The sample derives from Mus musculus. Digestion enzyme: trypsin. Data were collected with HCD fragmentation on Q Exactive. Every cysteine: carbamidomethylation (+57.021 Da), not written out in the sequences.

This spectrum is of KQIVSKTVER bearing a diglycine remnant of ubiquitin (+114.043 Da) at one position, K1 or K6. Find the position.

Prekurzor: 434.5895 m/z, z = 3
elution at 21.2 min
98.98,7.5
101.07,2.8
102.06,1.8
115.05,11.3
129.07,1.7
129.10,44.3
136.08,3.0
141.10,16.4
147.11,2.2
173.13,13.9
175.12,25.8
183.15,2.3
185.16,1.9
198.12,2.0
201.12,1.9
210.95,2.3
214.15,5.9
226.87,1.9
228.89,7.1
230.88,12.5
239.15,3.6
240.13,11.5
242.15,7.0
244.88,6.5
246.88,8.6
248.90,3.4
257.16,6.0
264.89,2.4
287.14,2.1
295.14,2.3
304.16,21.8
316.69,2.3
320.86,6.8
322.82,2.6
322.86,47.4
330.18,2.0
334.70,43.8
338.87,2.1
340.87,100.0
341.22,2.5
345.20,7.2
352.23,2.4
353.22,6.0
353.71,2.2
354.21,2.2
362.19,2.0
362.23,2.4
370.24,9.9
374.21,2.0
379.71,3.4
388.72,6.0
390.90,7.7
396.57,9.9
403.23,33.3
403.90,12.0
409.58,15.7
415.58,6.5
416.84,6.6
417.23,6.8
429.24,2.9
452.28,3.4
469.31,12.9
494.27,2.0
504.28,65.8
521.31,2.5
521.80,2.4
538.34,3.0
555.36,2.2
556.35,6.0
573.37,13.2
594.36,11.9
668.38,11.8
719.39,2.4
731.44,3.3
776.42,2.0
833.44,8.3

The answer is K6, corresponding to KQIVSK[+114.0429]TVER. Ion(s) b(3) at 370.24, b(4) at 469.31 and y(6) at 833.44: match for K6, no match for K1.

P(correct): 99%
Identified fragments:
* 101.07 = imm Q
* 102.06 = imm E
* 175.12 = y(1)
* 239.15 = b(2)-H2O
* 240.13 = b(2)-NH3
* 257.16 = b(2)
* 287.14 = y(2)-NH3
* 304.16 = y(2)
* 341.22 = int(QIV)
* 352.23 = b(3)-H2O
* 353.22 = b(3)-NH3
* 370.24 = b(3)
* 403.23 = y(3)
* 417.23 = y(6)++
* 429.24 = int(VSK[+114.0429])
* 452.28 = b(4)-NH3
* 469.31 = b(4)
* 504.28 = y(4)
* 538.34 = b(5)-H2O
* 556.35 = b(5)
* 833.44 = y(6)